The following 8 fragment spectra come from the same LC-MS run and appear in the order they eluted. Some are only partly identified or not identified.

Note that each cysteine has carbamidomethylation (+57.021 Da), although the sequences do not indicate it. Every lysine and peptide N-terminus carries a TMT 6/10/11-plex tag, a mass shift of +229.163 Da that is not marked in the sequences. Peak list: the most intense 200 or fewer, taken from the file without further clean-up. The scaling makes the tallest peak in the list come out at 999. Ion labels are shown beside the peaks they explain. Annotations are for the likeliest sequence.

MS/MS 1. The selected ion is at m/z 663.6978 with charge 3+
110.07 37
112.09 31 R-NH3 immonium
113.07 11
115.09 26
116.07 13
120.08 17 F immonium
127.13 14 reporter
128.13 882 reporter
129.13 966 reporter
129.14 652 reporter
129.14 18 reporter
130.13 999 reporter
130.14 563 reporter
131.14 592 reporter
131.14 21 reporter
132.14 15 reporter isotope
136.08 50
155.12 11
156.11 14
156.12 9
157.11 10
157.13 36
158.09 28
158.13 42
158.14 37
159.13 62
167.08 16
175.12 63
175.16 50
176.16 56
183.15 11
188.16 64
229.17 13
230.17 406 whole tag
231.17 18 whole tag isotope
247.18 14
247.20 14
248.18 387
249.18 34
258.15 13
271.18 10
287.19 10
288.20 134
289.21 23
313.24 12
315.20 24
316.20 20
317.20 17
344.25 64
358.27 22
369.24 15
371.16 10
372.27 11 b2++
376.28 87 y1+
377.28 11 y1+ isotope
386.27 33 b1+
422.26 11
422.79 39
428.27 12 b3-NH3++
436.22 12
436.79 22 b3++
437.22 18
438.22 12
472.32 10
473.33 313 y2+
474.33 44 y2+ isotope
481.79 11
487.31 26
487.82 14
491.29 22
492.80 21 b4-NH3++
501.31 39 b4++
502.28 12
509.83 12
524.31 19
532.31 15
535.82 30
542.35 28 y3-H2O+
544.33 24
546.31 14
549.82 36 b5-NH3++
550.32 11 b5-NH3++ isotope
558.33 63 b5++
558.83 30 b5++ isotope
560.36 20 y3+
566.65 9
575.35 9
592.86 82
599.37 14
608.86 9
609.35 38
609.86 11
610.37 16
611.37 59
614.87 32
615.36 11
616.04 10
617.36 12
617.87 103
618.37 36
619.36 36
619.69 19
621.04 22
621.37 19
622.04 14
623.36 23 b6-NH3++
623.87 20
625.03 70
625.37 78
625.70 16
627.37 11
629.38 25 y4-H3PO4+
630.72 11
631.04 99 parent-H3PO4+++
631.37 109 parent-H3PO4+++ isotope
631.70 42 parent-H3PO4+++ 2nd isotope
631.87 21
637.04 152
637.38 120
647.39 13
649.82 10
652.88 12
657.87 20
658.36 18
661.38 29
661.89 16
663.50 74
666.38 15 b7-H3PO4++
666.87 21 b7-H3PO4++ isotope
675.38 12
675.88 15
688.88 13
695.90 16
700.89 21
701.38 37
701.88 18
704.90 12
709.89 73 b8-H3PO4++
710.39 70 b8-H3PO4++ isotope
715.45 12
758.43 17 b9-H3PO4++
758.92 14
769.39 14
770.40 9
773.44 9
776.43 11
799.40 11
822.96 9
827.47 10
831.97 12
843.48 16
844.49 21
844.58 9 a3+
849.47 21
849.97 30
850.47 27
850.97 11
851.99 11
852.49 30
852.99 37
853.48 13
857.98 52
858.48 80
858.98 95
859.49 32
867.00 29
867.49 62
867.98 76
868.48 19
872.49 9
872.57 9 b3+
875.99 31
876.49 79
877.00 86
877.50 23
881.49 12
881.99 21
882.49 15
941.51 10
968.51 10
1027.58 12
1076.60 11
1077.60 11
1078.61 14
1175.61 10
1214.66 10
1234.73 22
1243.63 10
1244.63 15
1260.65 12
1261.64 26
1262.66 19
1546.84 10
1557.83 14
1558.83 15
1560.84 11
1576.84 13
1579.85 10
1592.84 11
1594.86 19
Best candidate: RKEENFS[+79.9663]SPK (confidence 90%); else RKEENFSS[+79.9663]PK (confidence 5%)
Same sequence; the site is what is uncertain.
Precursor error: +0.8 ppm | Explained intensity: 59%

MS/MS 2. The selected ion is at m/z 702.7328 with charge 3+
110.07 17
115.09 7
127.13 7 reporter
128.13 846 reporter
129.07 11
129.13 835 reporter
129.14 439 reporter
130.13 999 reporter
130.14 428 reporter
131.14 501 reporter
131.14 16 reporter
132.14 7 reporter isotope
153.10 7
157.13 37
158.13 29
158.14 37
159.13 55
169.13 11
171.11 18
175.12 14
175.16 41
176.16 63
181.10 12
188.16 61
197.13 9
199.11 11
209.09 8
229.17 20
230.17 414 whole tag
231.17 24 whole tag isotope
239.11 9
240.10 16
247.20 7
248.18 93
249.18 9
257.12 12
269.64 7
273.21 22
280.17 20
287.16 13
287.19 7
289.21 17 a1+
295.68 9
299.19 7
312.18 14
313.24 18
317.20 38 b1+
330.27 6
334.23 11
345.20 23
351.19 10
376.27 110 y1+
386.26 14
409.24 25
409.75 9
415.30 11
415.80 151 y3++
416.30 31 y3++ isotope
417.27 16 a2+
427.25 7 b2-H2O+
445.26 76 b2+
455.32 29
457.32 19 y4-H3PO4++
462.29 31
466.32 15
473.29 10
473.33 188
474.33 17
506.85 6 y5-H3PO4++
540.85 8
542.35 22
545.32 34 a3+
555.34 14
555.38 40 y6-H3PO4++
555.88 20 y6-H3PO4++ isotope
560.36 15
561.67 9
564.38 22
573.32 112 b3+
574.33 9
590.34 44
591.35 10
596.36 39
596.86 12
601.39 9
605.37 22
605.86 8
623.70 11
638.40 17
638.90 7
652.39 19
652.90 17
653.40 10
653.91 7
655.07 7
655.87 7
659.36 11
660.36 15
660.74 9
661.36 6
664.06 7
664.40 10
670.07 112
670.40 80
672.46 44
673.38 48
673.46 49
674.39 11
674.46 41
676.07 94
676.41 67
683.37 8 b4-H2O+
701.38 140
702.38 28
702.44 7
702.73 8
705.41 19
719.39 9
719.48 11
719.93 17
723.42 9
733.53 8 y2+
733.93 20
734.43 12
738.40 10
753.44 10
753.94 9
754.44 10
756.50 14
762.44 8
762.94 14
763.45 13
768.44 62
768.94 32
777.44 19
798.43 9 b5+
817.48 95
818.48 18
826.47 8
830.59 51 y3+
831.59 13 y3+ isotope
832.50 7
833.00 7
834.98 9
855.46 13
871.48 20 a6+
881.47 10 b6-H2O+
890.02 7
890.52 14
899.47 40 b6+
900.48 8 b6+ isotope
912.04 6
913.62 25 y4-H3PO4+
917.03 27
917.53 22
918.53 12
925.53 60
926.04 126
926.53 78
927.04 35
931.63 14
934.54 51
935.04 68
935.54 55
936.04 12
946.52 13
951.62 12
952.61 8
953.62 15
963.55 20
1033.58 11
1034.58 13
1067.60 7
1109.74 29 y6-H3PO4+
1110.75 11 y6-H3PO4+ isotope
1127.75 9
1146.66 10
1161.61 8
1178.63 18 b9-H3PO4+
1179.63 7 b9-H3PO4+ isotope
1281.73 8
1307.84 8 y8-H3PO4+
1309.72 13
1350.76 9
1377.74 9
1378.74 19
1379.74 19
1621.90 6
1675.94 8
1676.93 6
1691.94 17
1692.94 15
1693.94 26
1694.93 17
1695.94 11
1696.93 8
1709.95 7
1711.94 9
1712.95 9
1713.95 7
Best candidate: SQQQPTPVT[+79.9663]PKK (confidence 80%); else SQQQPT[+79.9663]PVTPKK (confidence 15%)
Same sequence; the site is what is uncertain.

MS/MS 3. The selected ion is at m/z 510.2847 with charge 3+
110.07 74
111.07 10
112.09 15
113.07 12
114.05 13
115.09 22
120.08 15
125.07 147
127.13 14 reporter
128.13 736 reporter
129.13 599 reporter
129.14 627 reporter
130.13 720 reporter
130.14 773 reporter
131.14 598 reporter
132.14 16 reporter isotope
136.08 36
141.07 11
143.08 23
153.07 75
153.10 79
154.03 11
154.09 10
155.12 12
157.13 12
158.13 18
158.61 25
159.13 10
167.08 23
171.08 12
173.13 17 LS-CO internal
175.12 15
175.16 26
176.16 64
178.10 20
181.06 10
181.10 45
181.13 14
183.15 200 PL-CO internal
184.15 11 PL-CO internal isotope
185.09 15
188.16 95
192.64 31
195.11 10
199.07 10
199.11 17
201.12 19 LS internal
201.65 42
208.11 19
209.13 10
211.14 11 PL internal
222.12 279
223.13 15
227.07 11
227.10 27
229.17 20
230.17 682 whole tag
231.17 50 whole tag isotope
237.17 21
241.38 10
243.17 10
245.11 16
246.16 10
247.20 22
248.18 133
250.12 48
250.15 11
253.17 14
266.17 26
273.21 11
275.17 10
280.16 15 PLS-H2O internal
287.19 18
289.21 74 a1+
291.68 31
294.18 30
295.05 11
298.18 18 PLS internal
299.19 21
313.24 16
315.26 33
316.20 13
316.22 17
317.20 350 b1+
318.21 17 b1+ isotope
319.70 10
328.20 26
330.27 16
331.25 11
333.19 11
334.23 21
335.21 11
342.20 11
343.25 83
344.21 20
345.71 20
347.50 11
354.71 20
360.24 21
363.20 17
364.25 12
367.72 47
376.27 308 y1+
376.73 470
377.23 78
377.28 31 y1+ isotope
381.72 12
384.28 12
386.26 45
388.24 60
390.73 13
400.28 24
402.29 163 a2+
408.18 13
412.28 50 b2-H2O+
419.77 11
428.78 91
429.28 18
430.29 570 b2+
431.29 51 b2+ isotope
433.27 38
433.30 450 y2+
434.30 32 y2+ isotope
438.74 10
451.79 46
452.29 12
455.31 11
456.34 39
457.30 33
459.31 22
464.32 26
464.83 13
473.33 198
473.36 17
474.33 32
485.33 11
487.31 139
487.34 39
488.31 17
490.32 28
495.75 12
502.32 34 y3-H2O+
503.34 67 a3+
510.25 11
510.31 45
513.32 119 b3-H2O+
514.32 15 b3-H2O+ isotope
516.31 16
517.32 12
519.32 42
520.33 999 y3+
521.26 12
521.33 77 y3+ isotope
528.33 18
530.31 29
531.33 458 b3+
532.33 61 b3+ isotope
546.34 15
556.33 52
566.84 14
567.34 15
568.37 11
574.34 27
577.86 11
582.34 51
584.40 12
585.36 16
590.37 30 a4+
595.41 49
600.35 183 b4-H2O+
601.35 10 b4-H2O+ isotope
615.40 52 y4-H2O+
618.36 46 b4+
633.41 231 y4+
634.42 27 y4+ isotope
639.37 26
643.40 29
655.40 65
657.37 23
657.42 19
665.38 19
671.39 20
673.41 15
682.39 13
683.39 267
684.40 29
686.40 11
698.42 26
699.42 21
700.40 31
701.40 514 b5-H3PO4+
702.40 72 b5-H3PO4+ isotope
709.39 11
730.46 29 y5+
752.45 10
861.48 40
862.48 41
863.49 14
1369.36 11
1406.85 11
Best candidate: SITST[+79.9663]PLSGK (confidence 98%)
Precursor error: +0.5 ppm | Explained intensity: 66%

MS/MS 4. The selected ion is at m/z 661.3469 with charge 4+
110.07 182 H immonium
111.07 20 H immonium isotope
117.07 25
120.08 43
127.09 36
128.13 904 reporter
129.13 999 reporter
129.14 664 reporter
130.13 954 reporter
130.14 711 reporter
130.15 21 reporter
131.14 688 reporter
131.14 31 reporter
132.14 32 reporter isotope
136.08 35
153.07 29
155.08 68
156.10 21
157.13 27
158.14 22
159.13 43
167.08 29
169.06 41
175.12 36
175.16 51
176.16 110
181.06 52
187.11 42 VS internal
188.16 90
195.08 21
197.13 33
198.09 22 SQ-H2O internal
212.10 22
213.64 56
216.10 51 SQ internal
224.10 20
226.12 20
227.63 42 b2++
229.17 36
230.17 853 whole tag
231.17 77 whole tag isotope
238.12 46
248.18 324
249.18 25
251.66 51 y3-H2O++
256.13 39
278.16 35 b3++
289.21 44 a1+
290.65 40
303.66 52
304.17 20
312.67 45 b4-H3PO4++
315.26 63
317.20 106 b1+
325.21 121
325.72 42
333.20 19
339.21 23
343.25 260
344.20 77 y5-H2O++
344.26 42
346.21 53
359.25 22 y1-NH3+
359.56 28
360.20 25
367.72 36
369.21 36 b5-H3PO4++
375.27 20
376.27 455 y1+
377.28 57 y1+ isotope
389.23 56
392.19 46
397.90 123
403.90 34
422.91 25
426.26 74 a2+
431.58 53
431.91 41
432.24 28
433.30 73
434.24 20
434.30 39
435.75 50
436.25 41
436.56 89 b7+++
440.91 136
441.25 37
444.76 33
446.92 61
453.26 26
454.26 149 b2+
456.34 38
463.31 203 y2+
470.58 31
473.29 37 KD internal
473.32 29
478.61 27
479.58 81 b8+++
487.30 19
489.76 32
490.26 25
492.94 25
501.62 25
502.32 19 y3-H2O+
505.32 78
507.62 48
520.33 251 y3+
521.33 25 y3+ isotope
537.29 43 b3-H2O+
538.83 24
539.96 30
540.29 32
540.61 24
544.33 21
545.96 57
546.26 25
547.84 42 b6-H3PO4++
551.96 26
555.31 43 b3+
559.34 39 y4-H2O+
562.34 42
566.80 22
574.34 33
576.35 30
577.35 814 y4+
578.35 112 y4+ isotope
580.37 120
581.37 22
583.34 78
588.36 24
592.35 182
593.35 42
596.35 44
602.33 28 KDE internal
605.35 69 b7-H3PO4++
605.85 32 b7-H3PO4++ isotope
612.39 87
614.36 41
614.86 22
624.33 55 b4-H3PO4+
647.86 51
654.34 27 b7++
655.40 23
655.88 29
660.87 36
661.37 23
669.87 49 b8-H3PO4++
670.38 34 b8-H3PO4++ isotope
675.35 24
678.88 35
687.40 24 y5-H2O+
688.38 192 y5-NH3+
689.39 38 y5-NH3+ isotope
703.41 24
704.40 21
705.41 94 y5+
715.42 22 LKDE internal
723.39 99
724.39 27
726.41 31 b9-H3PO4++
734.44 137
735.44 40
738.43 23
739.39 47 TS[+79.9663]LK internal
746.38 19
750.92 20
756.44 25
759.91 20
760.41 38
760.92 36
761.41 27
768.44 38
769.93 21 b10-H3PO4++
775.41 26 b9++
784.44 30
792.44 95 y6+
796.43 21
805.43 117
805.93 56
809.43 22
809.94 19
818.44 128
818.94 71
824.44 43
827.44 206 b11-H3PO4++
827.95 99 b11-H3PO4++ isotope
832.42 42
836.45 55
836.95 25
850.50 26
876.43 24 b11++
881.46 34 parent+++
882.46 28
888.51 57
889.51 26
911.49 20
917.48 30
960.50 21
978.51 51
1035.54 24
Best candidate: SHTS[+79.9663]LKDELSDVSQGGSK (confidence 98%)
Precursor error: +0.6 ppm | Explained intensity: 62%

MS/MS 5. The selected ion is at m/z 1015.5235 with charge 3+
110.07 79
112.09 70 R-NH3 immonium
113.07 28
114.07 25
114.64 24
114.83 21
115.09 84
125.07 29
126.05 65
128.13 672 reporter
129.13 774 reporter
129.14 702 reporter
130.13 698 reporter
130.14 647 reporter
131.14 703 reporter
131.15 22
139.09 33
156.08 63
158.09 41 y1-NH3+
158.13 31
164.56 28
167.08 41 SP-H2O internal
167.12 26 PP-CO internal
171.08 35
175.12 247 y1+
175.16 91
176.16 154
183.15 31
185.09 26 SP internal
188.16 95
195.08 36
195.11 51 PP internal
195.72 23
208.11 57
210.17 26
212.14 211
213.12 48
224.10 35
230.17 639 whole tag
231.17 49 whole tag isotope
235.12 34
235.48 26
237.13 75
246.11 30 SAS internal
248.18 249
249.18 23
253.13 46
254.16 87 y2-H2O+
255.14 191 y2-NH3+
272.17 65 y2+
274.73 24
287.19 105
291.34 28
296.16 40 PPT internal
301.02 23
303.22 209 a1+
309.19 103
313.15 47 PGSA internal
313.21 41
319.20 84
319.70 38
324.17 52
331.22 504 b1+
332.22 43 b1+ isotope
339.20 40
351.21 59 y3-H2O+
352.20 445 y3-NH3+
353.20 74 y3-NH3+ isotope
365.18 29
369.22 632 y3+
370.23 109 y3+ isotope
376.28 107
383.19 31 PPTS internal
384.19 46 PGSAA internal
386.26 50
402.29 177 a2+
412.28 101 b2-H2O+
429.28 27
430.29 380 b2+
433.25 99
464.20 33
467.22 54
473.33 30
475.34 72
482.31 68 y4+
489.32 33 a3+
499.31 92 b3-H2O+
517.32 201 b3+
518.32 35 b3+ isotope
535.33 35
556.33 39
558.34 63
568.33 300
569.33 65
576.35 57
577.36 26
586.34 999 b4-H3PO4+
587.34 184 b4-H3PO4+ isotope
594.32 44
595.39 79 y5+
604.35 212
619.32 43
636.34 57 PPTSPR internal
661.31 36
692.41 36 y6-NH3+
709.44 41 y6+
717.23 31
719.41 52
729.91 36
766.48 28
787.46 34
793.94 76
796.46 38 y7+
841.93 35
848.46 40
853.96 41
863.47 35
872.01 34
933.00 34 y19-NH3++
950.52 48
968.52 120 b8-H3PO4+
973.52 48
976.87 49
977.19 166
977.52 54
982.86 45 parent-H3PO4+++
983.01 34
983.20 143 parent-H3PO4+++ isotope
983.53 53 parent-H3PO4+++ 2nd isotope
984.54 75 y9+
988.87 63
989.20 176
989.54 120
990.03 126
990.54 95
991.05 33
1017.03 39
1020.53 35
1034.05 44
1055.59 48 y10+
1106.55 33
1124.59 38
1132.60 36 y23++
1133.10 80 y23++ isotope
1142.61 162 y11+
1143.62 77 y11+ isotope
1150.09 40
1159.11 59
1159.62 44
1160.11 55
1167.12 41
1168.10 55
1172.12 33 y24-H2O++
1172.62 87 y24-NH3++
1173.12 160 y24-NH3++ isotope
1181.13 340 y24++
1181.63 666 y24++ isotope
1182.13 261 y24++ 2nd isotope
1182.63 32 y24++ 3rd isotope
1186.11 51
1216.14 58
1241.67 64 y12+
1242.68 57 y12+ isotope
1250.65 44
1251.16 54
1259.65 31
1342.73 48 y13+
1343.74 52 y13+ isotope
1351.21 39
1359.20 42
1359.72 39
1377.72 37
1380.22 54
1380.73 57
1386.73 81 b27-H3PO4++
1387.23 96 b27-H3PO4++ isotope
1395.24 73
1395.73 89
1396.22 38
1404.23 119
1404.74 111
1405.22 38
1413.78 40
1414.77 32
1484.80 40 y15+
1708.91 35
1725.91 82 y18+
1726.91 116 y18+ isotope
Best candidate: TVSS[+79.9663]PPTSPRPGSAATVSASTSNIIPPR (confidence 70%); else TVSSPPTS[+79.9663]PRPGSAATVSASTSNIIPPR (confidence 20%); else TVSSPPT[+79.9663]SPRPGSAATVSASTSNIIPPR (confidence 10%)
Same sequence; the site is what is uncertain.

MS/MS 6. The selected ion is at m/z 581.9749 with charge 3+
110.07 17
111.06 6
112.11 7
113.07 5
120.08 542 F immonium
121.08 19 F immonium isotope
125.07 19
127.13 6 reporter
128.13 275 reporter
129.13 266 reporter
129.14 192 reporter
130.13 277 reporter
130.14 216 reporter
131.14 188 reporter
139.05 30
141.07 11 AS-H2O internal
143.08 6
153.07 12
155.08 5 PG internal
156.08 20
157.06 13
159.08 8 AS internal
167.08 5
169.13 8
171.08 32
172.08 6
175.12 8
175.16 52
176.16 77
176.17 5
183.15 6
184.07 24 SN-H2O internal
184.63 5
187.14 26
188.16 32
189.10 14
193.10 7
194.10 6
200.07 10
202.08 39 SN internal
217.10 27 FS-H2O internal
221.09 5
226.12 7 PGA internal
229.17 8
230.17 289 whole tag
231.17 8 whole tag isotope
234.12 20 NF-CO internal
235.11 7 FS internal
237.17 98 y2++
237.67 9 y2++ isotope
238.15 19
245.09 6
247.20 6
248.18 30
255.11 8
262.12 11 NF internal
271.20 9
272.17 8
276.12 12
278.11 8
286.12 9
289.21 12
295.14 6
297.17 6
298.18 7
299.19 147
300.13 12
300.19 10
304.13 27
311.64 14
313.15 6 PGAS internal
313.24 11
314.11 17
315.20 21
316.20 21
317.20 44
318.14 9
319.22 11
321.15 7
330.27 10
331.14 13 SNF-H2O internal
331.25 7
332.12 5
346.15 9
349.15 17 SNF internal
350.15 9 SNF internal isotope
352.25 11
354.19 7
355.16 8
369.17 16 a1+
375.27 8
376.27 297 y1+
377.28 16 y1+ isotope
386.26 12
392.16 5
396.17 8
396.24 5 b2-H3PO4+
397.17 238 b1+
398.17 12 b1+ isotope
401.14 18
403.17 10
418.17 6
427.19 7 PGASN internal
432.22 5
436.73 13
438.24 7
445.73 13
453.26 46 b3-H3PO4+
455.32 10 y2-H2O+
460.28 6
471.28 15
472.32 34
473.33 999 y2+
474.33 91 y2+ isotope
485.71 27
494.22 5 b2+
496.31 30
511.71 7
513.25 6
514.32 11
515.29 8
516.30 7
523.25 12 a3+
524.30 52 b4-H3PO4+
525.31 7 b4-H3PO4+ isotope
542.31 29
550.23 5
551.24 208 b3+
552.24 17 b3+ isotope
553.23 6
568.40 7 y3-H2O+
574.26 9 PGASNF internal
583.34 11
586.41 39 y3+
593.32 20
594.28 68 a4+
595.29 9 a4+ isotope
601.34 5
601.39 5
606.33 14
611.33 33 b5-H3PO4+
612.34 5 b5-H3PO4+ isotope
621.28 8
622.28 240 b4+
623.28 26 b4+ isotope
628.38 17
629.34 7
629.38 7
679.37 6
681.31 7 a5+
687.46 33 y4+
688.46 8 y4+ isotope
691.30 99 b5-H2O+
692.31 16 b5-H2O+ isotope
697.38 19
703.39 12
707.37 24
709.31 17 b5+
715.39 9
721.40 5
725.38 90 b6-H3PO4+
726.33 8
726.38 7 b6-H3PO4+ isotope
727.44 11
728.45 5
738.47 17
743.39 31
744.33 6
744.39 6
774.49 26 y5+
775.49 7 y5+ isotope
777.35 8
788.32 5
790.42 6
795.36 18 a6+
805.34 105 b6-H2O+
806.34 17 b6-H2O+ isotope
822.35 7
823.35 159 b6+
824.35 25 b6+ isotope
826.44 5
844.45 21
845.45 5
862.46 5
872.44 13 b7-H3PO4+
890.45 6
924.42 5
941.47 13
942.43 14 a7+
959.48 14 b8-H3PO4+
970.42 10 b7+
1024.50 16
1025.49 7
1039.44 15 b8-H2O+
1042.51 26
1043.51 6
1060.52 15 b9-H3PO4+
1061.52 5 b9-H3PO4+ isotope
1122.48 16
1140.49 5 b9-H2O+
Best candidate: S[+79.9663]PGASNFSTLPK (confidence 99%)
Precursor error: +1.1 ppm | Explained intensity: 77%

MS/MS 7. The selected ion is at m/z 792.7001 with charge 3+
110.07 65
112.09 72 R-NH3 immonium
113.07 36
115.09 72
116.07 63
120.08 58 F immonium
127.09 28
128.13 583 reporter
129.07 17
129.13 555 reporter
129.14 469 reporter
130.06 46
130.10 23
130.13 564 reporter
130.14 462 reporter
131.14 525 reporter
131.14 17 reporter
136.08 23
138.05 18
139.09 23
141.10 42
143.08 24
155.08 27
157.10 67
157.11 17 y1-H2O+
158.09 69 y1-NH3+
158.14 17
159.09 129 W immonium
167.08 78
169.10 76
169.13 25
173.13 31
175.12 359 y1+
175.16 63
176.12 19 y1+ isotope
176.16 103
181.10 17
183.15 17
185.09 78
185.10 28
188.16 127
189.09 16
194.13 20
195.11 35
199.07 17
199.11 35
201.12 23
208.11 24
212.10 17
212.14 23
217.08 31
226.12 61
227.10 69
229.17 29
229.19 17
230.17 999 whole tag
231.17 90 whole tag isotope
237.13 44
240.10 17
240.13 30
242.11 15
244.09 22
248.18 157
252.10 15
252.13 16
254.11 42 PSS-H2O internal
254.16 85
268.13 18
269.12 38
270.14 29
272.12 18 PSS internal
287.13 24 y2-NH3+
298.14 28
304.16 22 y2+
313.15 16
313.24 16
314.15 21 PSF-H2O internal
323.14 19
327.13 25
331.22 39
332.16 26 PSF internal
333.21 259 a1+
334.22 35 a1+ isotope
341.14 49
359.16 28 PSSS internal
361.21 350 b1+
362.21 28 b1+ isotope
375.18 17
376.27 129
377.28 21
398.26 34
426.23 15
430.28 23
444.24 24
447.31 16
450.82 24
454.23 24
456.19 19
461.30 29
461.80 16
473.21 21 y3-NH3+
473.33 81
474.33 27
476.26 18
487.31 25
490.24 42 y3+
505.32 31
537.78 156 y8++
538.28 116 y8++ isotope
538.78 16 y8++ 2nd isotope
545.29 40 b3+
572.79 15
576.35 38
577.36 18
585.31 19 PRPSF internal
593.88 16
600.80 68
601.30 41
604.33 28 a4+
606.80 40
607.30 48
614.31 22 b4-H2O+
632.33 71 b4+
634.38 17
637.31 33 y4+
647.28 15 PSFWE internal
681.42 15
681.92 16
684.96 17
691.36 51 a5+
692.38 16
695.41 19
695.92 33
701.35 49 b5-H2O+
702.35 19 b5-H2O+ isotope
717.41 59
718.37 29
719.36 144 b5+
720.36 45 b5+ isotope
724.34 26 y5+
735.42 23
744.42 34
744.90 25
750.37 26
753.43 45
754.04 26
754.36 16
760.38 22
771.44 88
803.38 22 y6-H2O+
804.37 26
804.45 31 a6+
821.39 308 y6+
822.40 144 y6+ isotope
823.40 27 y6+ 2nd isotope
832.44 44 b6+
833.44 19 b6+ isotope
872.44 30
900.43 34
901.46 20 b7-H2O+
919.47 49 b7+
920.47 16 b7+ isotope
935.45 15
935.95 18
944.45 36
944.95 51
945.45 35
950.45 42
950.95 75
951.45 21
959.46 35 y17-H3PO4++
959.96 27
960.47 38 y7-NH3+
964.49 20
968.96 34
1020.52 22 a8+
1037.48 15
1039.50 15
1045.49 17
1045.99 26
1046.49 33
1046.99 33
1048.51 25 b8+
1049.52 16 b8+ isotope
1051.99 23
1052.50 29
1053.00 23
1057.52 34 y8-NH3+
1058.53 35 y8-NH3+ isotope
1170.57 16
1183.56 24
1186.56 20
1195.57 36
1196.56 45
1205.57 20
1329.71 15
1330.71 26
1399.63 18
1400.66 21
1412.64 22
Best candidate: MPSSSLSESS[+79.9663]PRPSFWER (confidence 85%); else MPSSSLSES[+79.9663]SPRPSFWER (confidence 15%)
Same sequence; the site is what is uncertain.
Precursor error: -1.5 ppm | Explained intensity: 62%

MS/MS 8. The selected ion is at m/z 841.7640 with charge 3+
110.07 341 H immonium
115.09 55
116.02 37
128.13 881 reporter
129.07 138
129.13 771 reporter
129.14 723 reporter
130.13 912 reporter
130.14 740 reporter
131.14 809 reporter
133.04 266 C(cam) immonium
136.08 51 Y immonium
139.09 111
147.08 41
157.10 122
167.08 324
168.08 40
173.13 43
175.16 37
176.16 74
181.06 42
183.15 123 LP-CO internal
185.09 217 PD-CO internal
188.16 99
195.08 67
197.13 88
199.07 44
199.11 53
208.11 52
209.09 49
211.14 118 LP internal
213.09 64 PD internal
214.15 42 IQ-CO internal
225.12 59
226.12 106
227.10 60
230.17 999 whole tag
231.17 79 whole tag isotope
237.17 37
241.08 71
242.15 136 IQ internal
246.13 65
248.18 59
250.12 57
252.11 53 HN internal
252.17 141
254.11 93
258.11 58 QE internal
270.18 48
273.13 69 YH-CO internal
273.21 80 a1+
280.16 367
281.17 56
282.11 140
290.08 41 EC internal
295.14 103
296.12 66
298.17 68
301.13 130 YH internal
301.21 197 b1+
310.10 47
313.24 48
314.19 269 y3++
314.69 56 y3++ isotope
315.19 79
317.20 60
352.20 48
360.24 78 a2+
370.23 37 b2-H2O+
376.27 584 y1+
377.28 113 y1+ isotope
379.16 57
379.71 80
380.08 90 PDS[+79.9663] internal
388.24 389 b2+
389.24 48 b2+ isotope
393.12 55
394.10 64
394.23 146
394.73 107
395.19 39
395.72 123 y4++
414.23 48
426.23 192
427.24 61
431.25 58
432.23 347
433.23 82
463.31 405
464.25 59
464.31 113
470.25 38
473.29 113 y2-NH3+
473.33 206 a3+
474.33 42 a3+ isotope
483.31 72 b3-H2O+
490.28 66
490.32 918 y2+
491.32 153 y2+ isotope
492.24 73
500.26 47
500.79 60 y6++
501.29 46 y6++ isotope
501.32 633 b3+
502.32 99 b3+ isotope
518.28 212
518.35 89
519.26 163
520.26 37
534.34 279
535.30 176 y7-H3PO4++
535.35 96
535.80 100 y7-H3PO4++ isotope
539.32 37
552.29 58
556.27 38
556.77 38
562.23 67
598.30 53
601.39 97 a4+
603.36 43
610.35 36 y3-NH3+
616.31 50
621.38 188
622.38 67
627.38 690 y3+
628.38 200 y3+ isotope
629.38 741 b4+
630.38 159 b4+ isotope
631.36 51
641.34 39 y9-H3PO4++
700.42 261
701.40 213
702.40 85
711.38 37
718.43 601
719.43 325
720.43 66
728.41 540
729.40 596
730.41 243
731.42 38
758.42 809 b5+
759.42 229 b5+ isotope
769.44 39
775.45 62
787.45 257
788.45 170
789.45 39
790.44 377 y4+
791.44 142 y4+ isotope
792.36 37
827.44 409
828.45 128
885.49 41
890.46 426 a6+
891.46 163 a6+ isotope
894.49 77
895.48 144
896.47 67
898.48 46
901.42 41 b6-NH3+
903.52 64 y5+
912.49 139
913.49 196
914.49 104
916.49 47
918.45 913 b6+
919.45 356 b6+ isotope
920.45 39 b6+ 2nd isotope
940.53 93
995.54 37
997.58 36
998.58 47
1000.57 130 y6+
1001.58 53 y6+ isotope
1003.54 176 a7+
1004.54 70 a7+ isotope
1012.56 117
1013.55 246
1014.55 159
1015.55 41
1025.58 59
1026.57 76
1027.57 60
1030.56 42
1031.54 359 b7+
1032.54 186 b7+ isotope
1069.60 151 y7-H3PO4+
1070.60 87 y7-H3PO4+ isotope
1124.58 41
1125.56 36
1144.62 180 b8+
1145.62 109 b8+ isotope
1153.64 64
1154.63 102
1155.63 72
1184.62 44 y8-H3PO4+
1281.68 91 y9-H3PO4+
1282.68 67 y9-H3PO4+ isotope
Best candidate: ASIQECILPDS[+79.9663]PLYHNK (confidence 99%)
Precursor error: +2.2 ppm | Explained intensity: 59%

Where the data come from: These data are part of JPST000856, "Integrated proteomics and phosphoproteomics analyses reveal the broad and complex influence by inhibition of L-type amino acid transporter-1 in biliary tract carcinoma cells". The sample analysed here came from Homo sapiens. Sample details: strain: KKU-213; material: biliary tract cancer cells; extract: IMAC phosphopeptide enrichment. Protein cleavage by trypsin. Spectra were acquired on Q Exactive.